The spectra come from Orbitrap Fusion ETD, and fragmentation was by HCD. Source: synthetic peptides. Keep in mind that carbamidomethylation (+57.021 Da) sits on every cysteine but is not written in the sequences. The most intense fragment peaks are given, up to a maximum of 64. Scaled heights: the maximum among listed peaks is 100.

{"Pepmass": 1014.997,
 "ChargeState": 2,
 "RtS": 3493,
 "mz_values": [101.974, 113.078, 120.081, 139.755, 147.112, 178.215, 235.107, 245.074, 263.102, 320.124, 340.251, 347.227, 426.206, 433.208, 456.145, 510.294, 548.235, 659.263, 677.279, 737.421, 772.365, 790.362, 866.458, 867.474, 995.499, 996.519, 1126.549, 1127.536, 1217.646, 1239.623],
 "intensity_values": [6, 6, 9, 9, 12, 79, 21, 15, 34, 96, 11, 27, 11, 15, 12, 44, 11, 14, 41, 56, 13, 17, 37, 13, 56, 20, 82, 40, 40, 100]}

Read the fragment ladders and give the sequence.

The precursor sits at m/z 1014.997 with charge 2+, so the neutral mass is 2027.979 Da.

From the C-terminus, the y series, with water plus one proton (19.018) as its origin:
y1 147.112: +128.094 = K
y3 347.227: +200.115 = a gap that may be L/I + S, or T + V (this step gives no order)
y4 510.294: +163.067 = Y
y(n) 737.421: +227.127 = a gap that may be A + R, or L/I + N, or Q + V (this step gives no order)
y(n) 866.458: +129.037 = E
y(n) 995.499: +129.041 = E
y(n) 1126.549: +131.050 = M
y(n) 1239.623: +113.074 = L/I
The whole peptide (MH+) lies 789.36 above the last y ion, matching a gap (residues unknown)

Starting from a proton (1.007), the b series reads from the N-terminus:
b2 263.102: +262.095 = a gap that may be D + F, or M + M (this step gives no order)
b3 320.124: +57.022 = G
b4 433.208: +113.084 = L/I
b5 548.235: +115.027 = D
b6 677.279: +129.044 = E
b7 790.362: +113.083 = L/I

These steps get as far as <262.095>GLDELLMEE<227.127>Y<200.115>K, leaving the gaps open. I and L are not distinguished.

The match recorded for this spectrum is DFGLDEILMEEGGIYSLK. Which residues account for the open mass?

262.095 = DF (calculated 262.095)
227.127 = GGI (calculated 227.127)
200.115 = SL (calculated 200.116)
Its calculated mass is 2027.976 Da, and the precursor gives 2027.979.

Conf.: 0.99
Ion assignments:
imm. F 120.081
y1 147.112
a2 235.107
int DE 245.074
b2 263.102
b3 320.124
y3 347.227
b4 433.208
y4 510.294
b5 548.235
b6-H2O 659.263
b6 677.279
y7 737.421
b7-H2O 772.365
b7 790.362
y8 866.458
y8 iso1 867.474
y9 995.499
y9 iso1 996.519
y10 1126.549
y10 iso1 1127.536
y11 1239.623